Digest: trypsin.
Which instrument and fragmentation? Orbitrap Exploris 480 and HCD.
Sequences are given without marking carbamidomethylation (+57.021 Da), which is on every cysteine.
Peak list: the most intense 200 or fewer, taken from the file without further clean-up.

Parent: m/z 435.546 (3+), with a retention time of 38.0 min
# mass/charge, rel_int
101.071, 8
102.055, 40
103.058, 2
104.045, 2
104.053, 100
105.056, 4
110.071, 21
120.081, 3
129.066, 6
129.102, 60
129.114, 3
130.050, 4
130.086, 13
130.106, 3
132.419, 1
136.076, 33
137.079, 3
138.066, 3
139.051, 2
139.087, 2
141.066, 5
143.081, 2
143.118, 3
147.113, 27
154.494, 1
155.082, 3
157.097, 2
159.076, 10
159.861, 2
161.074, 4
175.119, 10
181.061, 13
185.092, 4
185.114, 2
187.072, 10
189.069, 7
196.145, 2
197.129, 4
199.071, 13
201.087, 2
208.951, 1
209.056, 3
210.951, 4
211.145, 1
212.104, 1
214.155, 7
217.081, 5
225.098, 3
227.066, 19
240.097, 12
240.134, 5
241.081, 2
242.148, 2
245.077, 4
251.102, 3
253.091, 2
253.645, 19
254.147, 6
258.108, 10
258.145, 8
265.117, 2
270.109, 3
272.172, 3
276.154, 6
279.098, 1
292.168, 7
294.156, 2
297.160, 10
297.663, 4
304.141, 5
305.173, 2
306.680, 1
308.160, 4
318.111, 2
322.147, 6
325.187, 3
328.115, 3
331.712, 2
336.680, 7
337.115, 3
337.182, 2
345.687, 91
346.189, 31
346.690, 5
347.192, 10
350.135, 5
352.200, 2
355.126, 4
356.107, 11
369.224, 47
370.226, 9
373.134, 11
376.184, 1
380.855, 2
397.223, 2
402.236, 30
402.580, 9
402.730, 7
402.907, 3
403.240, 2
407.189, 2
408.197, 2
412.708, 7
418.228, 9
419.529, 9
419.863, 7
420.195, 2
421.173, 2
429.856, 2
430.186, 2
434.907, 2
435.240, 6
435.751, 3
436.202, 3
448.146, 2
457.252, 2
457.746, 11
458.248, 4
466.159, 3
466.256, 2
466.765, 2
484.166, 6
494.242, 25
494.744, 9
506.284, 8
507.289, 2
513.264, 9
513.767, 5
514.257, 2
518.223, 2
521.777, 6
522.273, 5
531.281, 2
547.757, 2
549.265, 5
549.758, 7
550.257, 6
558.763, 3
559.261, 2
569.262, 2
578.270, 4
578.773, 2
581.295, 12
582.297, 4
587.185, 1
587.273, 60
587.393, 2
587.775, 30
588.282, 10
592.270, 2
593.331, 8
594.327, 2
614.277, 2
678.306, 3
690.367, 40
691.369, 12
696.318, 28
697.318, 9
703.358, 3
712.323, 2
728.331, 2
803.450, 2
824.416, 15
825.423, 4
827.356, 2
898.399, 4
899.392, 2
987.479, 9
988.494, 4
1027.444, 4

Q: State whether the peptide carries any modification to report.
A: No modification to report.

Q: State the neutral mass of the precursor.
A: It is 1303.616 Da, since (m/z − 1.00728) × 3 gives that value.

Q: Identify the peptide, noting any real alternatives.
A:
- EDEQIPSHPPR - very high, 99%

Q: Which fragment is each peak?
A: {"175.12": "y1 +R", "272.17": "y2 +P", "369.22": "y3 +P", "185.11": "y3^2", "506.28": "y4 +H", "253.65": "y4^2", "297.16": "y5^2 +S", "690.37": "y6 +P", "345.69": "y6^2", "803.45": "y7 +I", "466.26": "y8^2 +Q", "245.08": "b2 +ED", "352.20": "y3-NH3", "336.68": "y6-H2O^2", "457.25": "y8-H2O^2", "457.75": "y8-NH3^2", "521.78": "y9-H2O^2", "227.07": "b2-H2O", "356.11": "b3-H2O", "484.17": "b4-H2O", "102.06": "a1", "217.08": "a2", "355.13": "internal-DEQ-H2O", "373.13": "internal-DEQ", "101.07": "imm. Q", "110.07": "imm. H", "129.11": "imm. R", "103.06": "a1 iso1", "254.15": "y4^2 iso1", "297.66": "y5^2 iso1", "337.18": "y6-H2O^2 iso1", "346.19": "y6^2 iso1", "346.69": "y6^2 iso2", "370.23": "y3 iso1", "458.25": "y8-NH3^2 iso1", "507.29": "y4 iso1", "691.37": "y6 iso1"}

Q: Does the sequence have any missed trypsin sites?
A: The peptide contains none.